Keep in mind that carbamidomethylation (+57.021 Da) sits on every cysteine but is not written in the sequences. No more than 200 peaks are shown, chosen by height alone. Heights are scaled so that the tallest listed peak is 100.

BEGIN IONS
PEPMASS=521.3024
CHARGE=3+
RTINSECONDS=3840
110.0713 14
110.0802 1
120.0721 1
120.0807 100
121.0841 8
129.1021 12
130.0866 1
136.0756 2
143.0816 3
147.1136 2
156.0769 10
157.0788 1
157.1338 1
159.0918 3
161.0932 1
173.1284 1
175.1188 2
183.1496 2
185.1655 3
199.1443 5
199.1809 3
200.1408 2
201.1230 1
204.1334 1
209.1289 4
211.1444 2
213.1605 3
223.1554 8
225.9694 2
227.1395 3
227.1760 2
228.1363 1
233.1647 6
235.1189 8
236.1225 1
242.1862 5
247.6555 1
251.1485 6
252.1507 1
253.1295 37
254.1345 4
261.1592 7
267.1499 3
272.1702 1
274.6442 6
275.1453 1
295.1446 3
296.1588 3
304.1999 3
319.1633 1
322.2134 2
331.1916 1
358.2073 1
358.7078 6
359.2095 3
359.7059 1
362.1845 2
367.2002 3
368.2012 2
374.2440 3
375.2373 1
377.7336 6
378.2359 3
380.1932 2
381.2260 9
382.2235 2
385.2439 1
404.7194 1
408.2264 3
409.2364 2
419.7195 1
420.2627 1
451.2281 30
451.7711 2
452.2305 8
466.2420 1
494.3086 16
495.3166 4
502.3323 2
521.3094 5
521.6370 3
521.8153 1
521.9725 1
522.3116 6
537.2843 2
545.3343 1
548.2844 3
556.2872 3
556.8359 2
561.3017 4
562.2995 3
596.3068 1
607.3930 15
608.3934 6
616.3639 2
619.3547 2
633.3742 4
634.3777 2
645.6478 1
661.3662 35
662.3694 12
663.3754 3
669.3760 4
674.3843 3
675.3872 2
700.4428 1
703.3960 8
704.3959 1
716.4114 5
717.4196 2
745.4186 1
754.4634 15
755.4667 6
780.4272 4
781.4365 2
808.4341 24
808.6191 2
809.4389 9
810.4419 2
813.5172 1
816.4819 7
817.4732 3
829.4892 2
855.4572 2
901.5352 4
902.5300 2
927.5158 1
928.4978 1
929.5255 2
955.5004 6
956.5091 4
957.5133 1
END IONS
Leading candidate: HIEAPLFFLIKPH
Est. probability: 99%
PTMs: none
Elemental formula: C78H116N18O16
Theoretical neutral mass: 1560.8817 Da
Mass error: +2.4 ppm
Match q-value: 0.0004
Neutral mass: 1560.885 Da
Termini: one end was not made by the enzyme
Order not fixed by the main ion series: H1-I2
Assignments:
F immonium 120.0807
y2 253.1295
b6 661.3662
b4 451.2281
b7 808.4341
y4 494.3086
y5 607.3930
y6 754.4634
H immonium 110.0713
b6 M+1 662.3694
y1 156.0769
b7 M+1 809.4389
y3 381.2260
a2 223.1554
F immonium M+1 121.0841
b4 M+1 452.2305
y2-18 235.1189
internal LF 261.1592
y5 M+1 608.3934
y6(2+) 377.7336
b2 251.1485
b5(2+) 274.6442
b8 955.5004
internal LF-28 233.1647
y6 M+1 755.4667
internal IK 242.1862
internal LFFL 521.3094
y4 M+1 495.3166
b8 M+1 956.5091
a6 633.3742
y2 M+1 254.1345
y7 901.5352
y5(2+) 304.1999
internal LFF 408.2264
internal FF-28 267.1499
b6 M+2 663.3754
internal FLI 374.2440
internal LI-28 199.1809
internal FF 295.1446
b5 548.2844
y6(2+) M+1 378.2359
b7 M+2 810.4419
b3 380.1932
internal PL 211.1444
a6 M+1 634.3777
b3-18 362.1845
internal PL-28 183.1496
internal LI 227.1760
y2-18 M+1 236.1225
b8 M+2 957.5133
y4(2+) 247.6555
b5(2+) M+1 275.1453
y1 M+1 157.0788
b7(2+) 404.7194
b2 M+1 252.1507
b6(2+) 331.1916

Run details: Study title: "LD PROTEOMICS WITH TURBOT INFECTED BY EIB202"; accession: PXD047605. This sample is of Scophthalmus maximus origin. The digestion used trypsin. The instrument was Q Exactive HF, and the fragmentation method was HCD.